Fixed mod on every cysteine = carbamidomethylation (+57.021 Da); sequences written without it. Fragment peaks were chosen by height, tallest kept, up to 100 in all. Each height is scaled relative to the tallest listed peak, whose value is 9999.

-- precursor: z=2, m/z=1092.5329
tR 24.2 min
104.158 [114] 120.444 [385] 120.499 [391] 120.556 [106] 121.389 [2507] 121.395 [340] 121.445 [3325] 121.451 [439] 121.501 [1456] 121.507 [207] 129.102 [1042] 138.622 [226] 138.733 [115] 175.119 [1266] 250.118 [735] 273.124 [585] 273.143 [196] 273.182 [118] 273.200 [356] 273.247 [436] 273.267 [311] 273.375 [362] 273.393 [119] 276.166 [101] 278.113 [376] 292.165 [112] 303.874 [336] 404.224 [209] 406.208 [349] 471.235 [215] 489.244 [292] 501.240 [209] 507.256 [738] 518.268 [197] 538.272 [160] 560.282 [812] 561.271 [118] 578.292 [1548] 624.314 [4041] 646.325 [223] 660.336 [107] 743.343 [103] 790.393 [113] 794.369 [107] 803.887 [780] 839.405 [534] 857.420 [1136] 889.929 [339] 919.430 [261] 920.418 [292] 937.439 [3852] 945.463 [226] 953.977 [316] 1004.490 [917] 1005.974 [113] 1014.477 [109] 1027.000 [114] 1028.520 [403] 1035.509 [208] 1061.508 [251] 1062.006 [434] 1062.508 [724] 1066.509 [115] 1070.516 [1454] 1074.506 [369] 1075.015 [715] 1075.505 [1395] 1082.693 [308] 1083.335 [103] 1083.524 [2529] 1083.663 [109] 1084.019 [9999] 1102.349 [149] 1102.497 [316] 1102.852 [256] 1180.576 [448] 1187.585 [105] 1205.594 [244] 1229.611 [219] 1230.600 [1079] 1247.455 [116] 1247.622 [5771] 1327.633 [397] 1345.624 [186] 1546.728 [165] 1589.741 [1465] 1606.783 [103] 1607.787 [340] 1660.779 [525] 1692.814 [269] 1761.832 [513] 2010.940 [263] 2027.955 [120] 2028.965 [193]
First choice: NYKTAPFDSRFPNQNQTR
Certainty: near certain
Lower-ranked matches: n/a
Molecular formula: C95H142N30O30
Error: +0.2 ppm
Backbone bonds with an ion: 13 of 17
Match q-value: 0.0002
Protein: Cytochrome c oxidase subunit 6B1 (COX6B1, P14854)
Species: Homo sapiens
Observed mass: 2183.051 Da
Explained peaks:
- 175.12: y1
- 250.12: a2
- 276.17: y2
- 278.11: b2
- 292.17: YK internal
- 404.22: y3
- 406.21: b3
- 489.24: b4-H2O
- 501.24: y4-NH3
- 507.26: b4
- 518.27: y4
- 560.28: b5-H2O
- 561.27: b5-NH3
- 578.29: b5
- 624.31: y10++
- 646.33: y5
- 743.34: y6-NH3
- 803.89: y13++
- 839.41: y14++
- 857.42: y7
- 889.93: y15++
- 919.43: b8-H2O
- 920.42: b8-NH3
- 937.44: b8
- 945.46: y16-NH3++
- 953.98: y16++
- 1004.49: y8
- 1027.00: y17-NH3++
- 1035.51: y17++
- 1083.52: precursor-H2O++
- 1084.02: precursor-NH3++
- 1180.58: b10
- 1229.61: y10-H2O
- 1230.60: y10-NH3
- 1247.62: y10
- 1327.63: b11
- 1345.62: y11-NH3
- 1589.74: y13-NH3
- 1606.78: y13
- 1660.78: y14-NH3
- 1761.83: y15-NH3

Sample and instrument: The biological material was derived from Homo sapiens. Recorded for this sample: material: right atrium biopsy; clinical group: mitral valve regurgitation; fraction: 8. The digesting enzyme was trypsin. Instrument = Q Exactive; fragmentation = HCD.